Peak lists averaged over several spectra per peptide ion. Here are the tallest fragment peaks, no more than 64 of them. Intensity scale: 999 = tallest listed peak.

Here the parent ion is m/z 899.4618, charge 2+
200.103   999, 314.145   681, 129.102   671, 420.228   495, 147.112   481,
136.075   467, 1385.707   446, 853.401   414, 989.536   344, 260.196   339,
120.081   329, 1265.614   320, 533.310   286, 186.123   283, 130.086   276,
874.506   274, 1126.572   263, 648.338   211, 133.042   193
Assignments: 129.102: y1-H2O | 130.086: y1-NH3 | 133.042: immonium C(cam) | 147.112: y1 | 200.103: b2 | 260.196: y2 | 314.145: b3 | 420.228: y3 | 533.310: y4 | 648.338: y5 | 874.506: y7 | 989.536: y8 | 1265.614: b12 | 1385.707: y12
Ranked matches: {"AQNVGTTHDLLDIC(+57.02)LK": "confident, 99%"}
Formula: C76H128N22O26S | Theoretical neutral mass: 1796.9091 Da | Intensity explained: 77% | Cleavages seen: 10 of 15 | Protein: Bleomycin hydrolase (BLMH, Q13867) | Species: Homo sapiens | Residues whose order the peaks leave open: A1-Q2, G5-H8

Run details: The sample derives from Homo sapiens. Fragmentation technique: HCD.